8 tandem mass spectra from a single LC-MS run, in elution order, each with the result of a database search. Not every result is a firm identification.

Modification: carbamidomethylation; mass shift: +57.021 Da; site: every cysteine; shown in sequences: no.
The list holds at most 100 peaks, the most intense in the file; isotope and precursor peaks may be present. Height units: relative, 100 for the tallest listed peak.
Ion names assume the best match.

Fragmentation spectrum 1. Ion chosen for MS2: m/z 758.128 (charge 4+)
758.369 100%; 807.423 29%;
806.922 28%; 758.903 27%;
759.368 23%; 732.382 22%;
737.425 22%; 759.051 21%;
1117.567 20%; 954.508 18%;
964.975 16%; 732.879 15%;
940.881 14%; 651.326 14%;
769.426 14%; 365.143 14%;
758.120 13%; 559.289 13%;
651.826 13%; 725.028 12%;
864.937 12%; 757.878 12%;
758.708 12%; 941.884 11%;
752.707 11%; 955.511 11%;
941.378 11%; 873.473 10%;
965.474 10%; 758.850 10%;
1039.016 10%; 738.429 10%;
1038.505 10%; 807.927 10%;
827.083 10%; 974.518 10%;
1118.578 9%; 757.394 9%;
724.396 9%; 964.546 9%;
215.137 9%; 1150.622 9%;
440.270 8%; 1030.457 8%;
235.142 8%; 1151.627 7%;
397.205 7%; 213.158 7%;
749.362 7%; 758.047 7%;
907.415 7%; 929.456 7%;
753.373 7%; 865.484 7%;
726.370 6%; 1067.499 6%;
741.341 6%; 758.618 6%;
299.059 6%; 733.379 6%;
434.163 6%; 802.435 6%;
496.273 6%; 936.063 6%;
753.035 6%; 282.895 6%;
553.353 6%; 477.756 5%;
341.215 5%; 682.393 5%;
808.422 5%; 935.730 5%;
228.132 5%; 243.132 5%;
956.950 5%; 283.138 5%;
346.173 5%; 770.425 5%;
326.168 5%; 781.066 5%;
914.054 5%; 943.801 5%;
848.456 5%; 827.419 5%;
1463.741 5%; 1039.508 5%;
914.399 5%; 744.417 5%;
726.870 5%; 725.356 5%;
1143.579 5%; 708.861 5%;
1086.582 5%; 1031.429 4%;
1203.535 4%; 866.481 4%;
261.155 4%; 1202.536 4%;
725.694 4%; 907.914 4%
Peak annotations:
y3	440.270
y4	553.353
y5	682.393
y6	769.426
y8	954.508
y8²⁺	477.756
y9	1117.567
y9²⁺	559.289
y12²⁺	708.861
y14²⁺	806.922
y23³⁺	827.083
b10	1030.457
b18²⁺	907.415
b19²⁺	956.950
b4-H2O	434.163
prec⁴⁺	758.120
int GGL	228.132
int PVE	326.168
int PVEA	397.205
int PVEAV	496.273
y6 M+1	770.425
y14²⁺ M+1	807.423
y14²⁺ M+2	807.927
y14²⁺ M+3	808.422
y23³⁺ M+1	827.419
b18²⁺ M+1	907.914
y8 M+1	955.511
y9 M+1	1118.578
Match: NSSYVHGGLDSN[+0.9840]GKPVEAVYGQSEIHKR
ID confidence: leaning
Alternatives: NSSYVHGGLDSNGKPVEAVYGQSEIHKR picked at isotope +1 (doubtful)
Either deamidation, or the instrument picked a heavier isotope.
Observed mass: 3028.483 Da

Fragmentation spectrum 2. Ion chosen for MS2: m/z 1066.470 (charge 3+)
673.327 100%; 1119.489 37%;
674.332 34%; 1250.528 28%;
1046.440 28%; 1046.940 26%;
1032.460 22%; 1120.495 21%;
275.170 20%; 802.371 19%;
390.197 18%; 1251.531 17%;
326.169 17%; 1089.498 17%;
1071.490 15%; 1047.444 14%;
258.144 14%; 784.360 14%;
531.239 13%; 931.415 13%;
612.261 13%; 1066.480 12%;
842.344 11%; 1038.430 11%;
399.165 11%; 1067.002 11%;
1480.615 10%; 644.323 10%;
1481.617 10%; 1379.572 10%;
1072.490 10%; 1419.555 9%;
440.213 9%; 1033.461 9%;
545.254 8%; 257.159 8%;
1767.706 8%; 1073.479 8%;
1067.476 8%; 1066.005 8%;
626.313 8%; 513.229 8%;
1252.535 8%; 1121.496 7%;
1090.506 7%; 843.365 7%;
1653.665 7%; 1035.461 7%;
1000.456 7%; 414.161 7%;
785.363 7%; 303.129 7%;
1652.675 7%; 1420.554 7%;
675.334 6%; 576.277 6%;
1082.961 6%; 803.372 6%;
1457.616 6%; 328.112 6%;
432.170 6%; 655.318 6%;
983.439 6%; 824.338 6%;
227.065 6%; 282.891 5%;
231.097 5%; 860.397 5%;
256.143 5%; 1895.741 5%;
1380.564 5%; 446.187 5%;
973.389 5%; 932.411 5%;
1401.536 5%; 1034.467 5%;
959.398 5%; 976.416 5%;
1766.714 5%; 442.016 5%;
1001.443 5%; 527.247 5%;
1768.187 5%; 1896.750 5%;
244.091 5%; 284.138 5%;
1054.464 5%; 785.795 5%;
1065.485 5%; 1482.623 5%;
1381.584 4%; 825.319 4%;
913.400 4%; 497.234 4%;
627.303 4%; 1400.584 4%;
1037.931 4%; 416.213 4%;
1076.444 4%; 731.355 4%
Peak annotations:
y2	275.170
y3	390.197
y4	576.277
y5	673.327
y6	802.371
y7	931.415
y8	1032.460
y9	1119.489
y10	1250.528
y11	1379.572
y12	1480.615
y14	1652.675
y15	1766.714
y16	1895.741
b4	416.213
b5	545.254
b6	644.323
b7	731.355
b8	860.397
b11	1089.498
y2-H2O	257.159
y2-NH3	258.144
y5-H2O	655.318
y6-H2O	784.360
y7-H2O	913.400
b5-H2O	527.247
b6-H2O	626.313
b6-NH3	627.303
b8-NH3	843.365
b10-H2O	1000.456
b10-NH3	1001.443
b11-H2O	1071.490
int TE	231.097
int EN	244.091
int PW-CO	256.143
int PW	284.138
int SNT	303.129
int PWD	399.165
int SNTE	432.170
int P[+15.9949]VENG	513.229
y5 M+1	674.332
y5 M+2	675.334
y6-H2O M+1	785.363
y6 M+1	803.372
y7 M+1	932.411
y8 M+1	1033.461
y8 M+2	1034.467
b11-H2O M+1	1072.490
b11 M+1	1090.506
y9 M+1	1120.495
y9 M+2	1121.496
y10 M+1	1251.531
y10 M+2	1252.535
y11 M+1	1380.564
y12 M+1	1481.617
y12 M+2	1482.623
y14 M+1	1653.665
y15 M+1	1767.706
y16 M+1	1896.750
Match: ISNTEVSESAAP[+15.9949]VENGDTEMSTEEPWDQK picked at isotope +1
ID confidence: confident
Observed mass: 3196.388 Da (M+1 peak)
Order not shown by the fragments: I1-T4, S9-A11, P12-V13, G16-D17, Q28-K29

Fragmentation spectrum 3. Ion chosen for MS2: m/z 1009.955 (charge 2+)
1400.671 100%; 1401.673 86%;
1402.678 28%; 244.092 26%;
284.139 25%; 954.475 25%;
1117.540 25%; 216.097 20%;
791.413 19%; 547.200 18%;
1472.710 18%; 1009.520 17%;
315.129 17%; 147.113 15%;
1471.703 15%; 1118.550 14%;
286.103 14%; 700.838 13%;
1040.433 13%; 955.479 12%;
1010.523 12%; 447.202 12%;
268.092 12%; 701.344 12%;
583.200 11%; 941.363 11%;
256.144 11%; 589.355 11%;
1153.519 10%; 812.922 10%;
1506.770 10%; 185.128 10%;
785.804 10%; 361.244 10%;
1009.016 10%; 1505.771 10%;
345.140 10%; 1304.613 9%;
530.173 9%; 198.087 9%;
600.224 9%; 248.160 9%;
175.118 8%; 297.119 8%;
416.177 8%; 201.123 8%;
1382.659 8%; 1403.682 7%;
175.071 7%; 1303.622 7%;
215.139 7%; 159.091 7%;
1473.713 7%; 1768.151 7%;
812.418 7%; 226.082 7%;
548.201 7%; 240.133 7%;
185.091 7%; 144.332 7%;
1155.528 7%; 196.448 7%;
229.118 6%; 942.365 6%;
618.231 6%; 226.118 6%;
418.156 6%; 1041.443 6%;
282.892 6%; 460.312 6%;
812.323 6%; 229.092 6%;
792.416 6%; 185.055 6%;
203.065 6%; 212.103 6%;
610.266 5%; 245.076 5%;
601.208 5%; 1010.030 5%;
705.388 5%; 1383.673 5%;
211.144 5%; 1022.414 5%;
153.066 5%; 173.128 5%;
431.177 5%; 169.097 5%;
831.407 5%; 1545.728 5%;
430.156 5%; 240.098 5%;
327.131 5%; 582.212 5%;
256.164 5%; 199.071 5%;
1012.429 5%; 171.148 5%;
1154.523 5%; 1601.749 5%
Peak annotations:
y1	147.113
y2	248.160
y3	361.244
y4	460.312
y5	589.355
y7	791.413
y8	954.475
y9	1117.540
y10	1303.622
y11	1400.671
y11²⁺	700.838
y12	1471.703
b2	203.065
b4	418.156
b5	547.200
b6	618.231
y11-H2O	1382.659
b2-H2O	185.055
b3-H2O	286.103
b5-NH3	530.173
b6-H2O	600.224
b6-NH3	601.208
a2	175.071
int NEA-H2O	297.119
int NEA	315.129
int TNE-H2O	327.131
int TNE	345.140
int TNEA	416.177
int SDEV	431.177
int PWY	447.202
int PWYY	610.266
int PWYYSD	812.323
Imm-W	159.091
b5 M+1	548.201
y11²⁺ M+1	701.344
y7 M+1	792.416
y8 M+1	955.479
y9 M+1	1118.550
y11-H2O M+1	1383.673
y11 M+1	1401.673
y11 M+2	1402.678
y11 M+3	1403.682
y12 M+1	1472.710
y12 M+2	1473.713
Match: DSTNEAPWYYSDEVLTK picked at isotope +1
ID confidence: confident
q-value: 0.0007
Observed mass: 2017.895 Da (M+1 peak)
Order not shown by the fragments: D1-S2, T3-N4, S11-D12

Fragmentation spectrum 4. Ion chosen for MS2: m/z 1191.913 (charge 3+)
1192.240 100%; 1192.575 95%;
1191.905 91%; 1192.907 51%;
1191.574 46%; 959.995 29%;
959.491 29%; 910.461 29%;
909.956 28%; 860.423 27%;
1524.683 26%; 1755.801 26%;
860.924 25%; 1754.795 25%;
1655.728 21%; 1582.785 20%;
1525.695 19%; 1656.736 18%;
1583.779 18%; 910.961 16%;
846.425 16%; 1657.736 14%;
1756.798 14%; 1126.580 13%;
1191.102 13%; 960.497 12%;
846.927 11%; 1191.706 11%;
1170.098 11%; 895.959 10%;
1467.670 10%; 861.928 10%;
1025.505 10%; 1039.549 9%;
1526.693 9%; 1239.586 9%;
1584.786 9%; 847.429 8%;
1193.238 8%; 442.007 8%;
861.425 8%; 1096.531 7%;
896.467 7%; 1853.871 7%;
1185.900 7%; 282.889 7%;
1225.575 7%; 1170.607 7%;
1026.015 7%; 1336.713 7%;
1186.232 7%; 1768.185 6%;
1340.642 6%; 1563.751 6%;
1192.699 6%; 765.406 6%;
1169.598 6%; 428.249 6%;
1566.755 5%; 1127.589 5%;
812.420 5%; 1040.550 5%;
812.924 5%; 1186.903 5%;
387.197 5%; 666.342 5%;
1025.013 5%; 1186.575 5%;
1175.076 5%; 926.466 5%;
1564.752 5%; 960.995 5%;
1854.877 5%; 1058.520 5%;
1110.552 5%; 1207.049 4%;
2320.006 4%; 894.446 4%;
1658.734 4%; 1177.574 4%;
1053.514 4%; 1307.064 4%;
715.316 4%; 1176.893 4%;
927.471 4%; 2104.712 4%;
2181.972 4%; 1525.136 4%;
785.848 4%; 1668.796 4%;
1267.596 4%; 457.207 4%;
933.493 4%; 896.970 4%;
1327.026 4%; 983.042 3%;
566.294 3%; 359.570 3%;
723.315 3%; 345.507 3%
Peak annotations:
y6	666.342
y7	765.406
y8	894.446
y10	1096.531
y11	1225.575
y14	1467.670
y15	1524.683
y16	1655.728
y17	1754.795
y18	1853.871
y24²⁺	1267.596
b3	387.197
b9	926.466
b10	1039.549
b11	1126.580
b13	1336.713
b15	1582.785
b16²⁺	860.423
b17²⁺	909.956
b18²⁺	959.491
b19²⁺	1025.013
b20²⁺	1053.514
b22²⁺	1110.552
b5-NH3	566.294
prec-NH3³⁺	1185.900
prec³⁺	1191.574
int PIMD	457.207
b16²⁺ M+1	860.924
b16²⁺ M+2	861.425
b16²⁺ M+3	861.928
b17²⁺ M+1	910.461
b17²⁺ M+2	910.961
b9 M+1	927.471
b18²⁺ M+1	959.995
b18²⁺ M+2	960.497
b18²⁺ M+3	960.995
b19²⁺ M+1	1025.505
b19²⁺ M+2	1026.015
b10 M+1	1040.550
b11 M+1	1127.589
prec-NH3³⁺ M+1	1186.232
prec-NH3³⁺ M+2	1186.575
prec-NH3³⁺ M+3	1186.903
prec³⁺ M+1	1191.905
prec³⁺ M+2	1192.240
prec³⁺ M+3	1192.575
y15 M+1	1525.695
y15 M+2	1526.693
b15 M+1	1583.779
b15 M+2	1584.786
y16 M+1	1656.736
y16 M+2	1657.736
y16 M+3	1658.734
y17 M+1	1755.801
y17 M+2	1756.798
y18 M+1	1854.877
Match: TERPVNSAAISPIMDHVVMGGGQEAMEVTTTSTR picked at isotope +1
ID confidence: confident
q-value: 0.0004
Observed mass: 3572.717 Da (M+1 peak)
Order not shown by the fragments: T1-R3, P4-A9, P12-I13, M14-D15, A25-M26, T29-R34

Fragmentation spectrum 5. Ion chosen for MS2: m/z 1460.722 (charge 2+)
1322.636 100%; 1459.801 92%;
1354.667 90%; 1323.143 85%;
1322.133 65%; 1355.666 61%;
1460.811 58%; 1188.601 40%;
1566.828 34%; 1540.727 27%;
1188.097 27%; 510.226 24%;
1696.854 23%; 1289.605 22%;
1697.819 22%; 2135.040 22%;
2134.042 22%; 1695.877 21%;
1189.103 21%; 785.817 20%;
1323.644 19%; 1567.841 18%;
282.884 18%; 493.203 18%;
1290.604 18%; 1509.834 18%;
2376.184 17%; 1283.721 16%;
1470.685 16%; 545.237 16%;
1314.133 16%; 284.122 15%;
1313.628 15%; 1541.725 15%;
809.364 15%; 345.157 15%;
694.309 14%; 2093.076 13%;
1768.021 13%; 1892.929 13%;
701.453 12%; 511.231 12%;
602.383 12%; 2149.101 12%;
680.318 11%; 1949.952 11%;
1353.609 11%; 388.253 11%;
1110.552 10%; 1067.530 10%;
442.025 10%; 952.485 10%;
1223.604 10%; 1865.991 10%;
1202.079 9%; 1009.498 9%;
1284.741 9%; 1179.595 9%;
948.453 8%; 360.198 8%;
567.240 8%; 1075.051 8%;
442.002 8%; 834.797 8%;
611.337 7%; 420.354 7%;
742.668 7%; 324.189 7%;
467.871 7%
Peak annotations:
y10	952.485
y11	1009.498
y12	1110.552
y14	1354.667
y16	1540.727
y18	1696.854
y20	1892.929
y21	1949.952
y23	2134.042
y23²⁺	1067.530
y29²⁺	1322.133
b13	1223.604
y29-NH3²⁺	1313.628
int ADP	284.122
int PGSGPN	510.226
int PGSGPN M+1	511.231
y29-NH3²⁺ M+1	1314.133
y29²⁺ M+1	1322.636
y29²⁺ M+2	1323.143
y29²⁺ M+3	1323.644
y14 M+1	1355.666
y16 M+1	1541.725
y23 M+1	2135.040
Match: YIPGSGPNPSGPVGVADPFTGGGAYSSAALR picked at isotope +1
ID confidence: fairly confident
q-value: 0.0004
Observed mass: 2919.429 Da (M+1 peak)
Order not shown by the fragments: Y1-I2, P3-N8, P9-S10, P12-V13, G14-V15, A16-D17, P18-F19, G22-R31

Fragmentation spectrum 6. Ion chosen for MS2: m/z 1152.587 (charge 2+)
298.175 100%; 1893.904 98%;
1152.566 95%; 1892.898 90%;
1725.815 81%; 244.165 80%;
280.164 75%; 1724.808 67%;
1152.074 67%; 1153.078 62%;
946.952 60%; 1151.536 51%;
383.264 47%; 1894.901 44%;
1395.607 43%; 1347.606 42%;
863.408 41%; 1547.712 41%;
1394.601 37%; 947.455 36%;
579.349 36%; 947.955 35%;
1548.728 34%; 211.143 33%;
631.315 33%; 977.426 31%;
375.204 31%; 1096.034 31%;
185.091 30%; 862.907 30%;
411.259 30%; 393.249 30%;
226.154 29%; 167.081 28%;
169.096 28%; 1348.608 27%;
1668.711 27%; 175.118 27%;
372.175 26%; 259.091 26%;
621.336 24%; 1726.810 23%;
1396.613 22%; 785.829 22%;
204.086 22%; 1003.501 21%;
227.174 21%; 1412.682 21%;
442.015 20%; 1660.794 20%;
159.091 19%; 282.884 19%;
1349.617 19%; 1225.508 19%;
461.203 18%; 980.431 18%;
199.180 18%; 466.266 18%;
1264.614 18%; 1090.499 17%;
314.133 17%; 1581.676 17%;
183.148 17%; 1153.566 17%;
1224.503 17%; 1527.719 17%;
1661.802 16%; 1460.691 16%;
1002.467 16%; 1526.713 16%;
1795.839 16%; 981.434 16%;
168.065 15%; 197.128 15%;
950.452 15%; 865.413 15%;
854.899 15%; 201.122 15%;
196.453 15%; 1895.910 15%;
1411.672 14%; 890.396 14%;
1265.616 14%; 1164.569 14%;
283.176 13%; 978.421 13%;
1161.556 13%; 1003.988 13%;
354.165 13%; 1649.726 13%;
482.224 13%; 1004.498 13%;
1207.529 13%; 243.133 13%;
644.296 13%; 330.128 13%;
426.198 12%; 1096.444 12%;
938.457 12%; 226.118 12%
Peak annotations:
y2	244.165
y3	375.204
y10	950.452
y13	1264.614
y14	1411.672
y15	1526.713
y17	1724.808
y17²⁺	862.907
y18	1795.839
y19	1892.898
y19²⁺	946.952
y20²⁺	1003.501
b2	211.143
b3	298.175
b4	411.259
b6	579.349
y2-H2O	226.154
b3-H2O	280.164
b4-H2O	393.249
a2	183.148
a4	383.264
prec²⁺	1152.074
int PTD	314.133
int PTDF	461.203
int PSLPA	466.266
int PAPTD	482.224
y17²⁺ M+1	863.408
y19²⁺ M+1	947.455
y19²⁺ M+2	947.955
prec²⁺ M+1	1152.566
prec²⁺ M+2	1153.078
y13 M+1	1265.616
y14 M+1	1412.682
y15 M+1	1527.719
y17 M+1	1725.815
y17 M+2	1726.810
y19 M+1	1893.904
y19 M+2	1894.901
y19 M+3	1895.910
Match: IPSLPAPTDFLSNSGTSSGVMPK picked at isotope +1
ID confidence: confident
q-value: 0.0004
Observed mass: 2303.159 Da (M+1 peak)
Order not shown by the fragments: I1-P2, P7-T8, L11-N13, S14-V20, P22-K23

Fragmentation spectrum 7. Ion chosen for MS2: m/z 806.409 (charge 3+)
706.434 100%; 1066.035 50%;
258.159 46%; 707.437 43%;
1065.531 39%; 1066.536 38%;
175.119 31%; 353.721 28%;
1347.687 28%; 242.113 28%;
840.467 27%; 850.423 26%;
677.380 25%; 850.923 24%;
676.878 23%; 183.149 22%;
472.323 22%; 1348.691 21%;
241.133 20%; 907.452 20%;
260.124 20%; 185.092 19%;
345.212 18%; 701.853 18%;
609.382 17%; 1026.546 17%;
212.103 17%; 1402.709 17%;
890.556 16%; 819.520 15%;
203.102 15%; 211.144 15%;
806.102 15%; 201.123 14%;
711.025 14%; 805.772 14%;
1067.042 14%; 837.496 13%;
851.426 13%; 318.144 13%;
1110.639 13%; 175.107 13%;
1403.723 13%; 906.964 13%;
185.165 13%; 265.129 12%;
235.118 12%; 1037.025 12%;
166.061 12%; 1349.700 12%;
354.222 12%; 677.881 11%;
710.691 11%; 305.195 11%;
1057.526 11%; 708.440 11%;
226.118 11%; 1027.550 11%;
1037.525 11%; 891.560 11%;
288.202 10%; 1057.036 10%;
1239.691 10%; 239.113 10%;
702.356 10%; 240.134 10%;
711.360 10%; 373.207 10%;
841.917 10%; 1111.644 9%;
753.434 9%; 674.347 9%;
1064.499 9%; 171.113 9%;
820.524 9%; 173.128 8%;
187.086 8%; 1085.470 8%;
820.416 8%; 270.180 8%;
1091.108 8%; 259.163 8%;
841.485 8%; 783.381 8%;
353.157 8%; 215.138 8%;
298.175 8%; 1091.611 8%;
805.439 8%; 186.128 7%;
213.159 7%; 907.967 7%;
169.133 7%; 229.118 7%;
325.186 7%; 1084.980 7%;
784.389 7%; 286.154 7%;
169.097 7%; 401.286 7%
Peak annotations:
y1	175.119
y2	288.202
y3	401.286
y4	472.323
y5	609.382
y5²⁺	305.195
y7	753.434
y8	840.467
y9	1026.546
y12	1347.687
y12²⁺	674.347
y16²⁺	850.423
y17²⁺	906.964
y19²⁺	1037.025
y20²⁺	1065.531
y20³⁺	710.691
b2	286.154
b20²⁺	1064.499
y16-NH3²⁺	841.917
a2	258.159
int GPY	318.144
int GGHT	353.157
a2 M+1	259.163
y20³⁺ M+1	711.025
y20³⁺ M+2	711.360
y16²⁺ M+1	850.923
y16²⁺ M+2	851.426
y9 M+1	1027.550
y19²⁺ M+1	1037.525
y20²⁺ M+1	1066.035
y20²⁺ M+2	1066.536
y20²⁺ M+3	1067.042
y12 M+1	1348.691
y12 M+2	1349.700
Match: WVGPYIGGHTPSHWSGSHAILR picked at isotope +2
ID confidence: confident
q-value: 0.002
Observed mass: 2416.205 Da (M+2 peak)
Order not shown by the fragments: W1-V2, P4-Y5, G7-T10, P11-H13, G16-S17

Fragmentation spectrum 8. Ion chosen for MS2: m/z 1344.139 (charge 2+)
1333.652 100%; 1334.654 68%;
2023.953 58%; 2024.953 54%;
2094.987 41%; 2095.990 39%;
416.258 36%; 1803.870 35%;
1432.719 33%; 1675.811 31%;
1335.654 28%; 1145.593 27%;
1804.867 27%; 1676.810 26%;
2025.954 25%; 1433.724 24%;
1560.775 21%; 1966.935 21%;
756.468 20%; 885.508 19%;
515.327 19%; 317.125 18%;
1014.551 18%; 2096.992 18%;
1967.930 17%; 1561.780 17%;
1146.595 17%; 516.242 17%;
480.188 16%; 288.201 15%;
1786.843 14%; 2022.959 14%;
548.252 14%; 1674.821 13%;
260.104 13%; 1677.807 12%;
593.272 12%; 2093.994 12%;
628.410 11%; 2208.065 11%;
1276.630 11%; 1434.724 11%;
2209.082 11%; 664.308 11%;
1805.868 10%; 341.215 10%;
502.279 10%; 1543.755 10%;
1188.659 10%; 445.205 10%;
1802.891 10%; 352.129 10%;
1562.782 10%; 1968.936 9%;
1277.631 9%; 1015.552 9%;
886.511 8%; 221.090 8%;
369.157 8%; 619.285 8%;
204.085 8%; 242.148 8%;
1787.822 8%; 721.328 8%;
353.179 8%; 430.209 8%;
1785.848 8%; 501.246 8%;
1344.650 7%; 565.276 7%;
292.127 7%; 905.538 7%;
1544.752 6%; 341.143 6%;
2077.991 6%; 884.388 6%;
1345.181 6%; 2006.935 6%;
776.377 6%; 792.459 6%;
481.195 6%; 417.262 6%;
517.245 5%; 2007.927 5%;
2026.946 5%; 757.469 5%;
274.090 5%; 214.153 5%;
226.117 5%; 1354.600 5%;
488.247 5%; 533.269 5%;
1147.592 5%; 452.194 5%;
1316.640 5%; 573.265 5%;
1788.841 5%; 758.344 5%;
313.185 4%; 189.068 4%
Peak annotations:
y2	288.201
y3	416.258
y4	515.327
y5	628.410
y6	756.468
y7	885.508
y8	1014.551
y9	1145.593
y10	1276.630
y11	1333.652
y12	1432.719
y13	1560.775
y14	1675.811
y15	1803.870
y16	1966.935
y17	2023.953
y18	2094.987
y19	2208.065
b2	221.090
b3	352.129
b4	480.188
b5	593.272
b6	664.308
b7	721.328
b8	884.388
b12	1354.600
y13-NH3	1543.755
y15-H2O	1785.848
y15-NH3	1786.843
y17-NH3	2006.935
a4	452.194
a5	565.276
int GM	189.068
int QL-CO	214.153
int QL	242.148
int MQ	260.104
int YQ	292.127
int QLA	313.185
int GMQ	317.125
int QLV	341.215
int GMQL	430.209
y3 M+1	417.262
b4 M+1	481.195
y6 M+1	757.469
y7 M+1	886.511
y8 M+1	1015.552
y9 M+1	1146.595
y9 M+2	1147.592
y10 M+1	1277.631
y11 M+1	1334.654
y11 M+2	1335.654
y12 M+1	1433.724
y12 M+2	1434.724
y13-NH3 M+1	1544.752
y13 M+1	1561.780
y13 M+2	1562.782
y14 M+1	1676.810
y14 M+2	1677.807
y15 M+1	1804.867
y15 M+2	1805.868
y16 M+1	1967.930
y16 M+2	1968.936
y17-NH3 M+1	2007.927
y17 M+1	2024.953
y17 M+2	2025.954
y17 M+3	2026.946
y18 M+1	2095.990
y18 M+2	2096.992
y19 M+1	2209.082
Match: YGMQLAGYQN[+0.9840]QVGMMEEQLVQLR
ID confidence: fairly confident
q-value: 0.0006
Observed mass: 2686.263 Da
Order not shown by the fragments: Y1-G2, L22-R23

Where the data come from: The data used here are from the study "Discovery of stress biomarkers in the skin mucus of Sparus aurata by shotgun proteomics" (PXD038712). Material from Sparus aurata was analysed. The sample: material: skin mucus; treatment: hypoxia. Protease for the digest: trypsin. The spectra were recorded on Q Exactive.